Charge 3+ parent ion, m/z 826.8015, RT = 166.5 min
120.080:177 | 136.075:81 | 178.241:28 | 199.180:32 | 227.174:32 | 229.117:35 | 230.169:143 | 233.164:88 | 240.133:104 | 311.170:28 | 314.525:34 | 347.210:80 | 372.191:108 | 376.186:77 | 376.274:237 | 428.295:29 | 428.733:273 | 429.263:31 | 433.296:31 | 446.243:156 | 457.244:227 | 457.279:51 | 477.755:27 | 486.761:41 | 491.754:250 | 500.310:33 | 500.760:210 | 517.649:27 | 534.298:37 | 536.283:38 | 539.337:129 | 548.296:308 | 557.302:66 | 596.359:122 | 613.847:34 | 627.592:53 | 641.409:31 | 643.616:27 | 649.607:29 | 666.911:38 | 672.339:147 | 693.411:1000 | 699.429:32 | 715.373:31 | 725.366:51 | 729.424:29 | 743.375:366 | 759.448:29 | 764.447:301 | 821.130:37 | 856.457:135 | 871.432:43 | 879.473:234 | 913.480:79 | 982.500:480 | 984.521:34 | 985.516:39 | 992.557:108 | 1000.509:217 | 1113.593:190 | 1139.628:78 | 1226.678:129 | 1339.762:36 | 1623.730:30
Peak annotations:
ion	m/z
y1	376.274
y2	539.337
y3	596.359
y4	693.411
y4(2+)	347.210
y5	764.447
y6	879.473
y7	992.557
y8	1139.628
b2	446.243
b4	672.339
b5	743.375
b6	856.457
b7	913.480
b8	1000.509
b9	1113.593
b10	1226.678
b11	1339.762
b5-18	725.366
b8-18	982.500
precursor-17(3+)	821.130
int(LL-28)	199.180
int(LL)	227.174
int(LD)	229.117
int(FLD)	376.186
immonium F	120.080
immonium Y	136.075
tag ion	230.169
Hits:
- [+229.1629]-TDPEALGSLLLFLDAPGYK[+229.1629], probability 99%
Theoretical neutral mass: 2477.3823 Da
Error: +0.1 ppm
Explained intensity: 66%
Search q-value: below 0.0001
Protein's organism: Felis catus
Precursor neutral mass: 2477.383 Da
Order not shown by the fragments: T1-D2, P3-E4

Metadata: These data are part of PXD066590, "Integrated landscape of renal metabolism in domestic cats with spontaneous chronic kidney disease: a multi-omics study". The sample is from Felis catus. Sample conditions: material: kidney cortex. The sample was digested using trypsin. What were the spectra measured on? Orbitrap Fusion Lumos.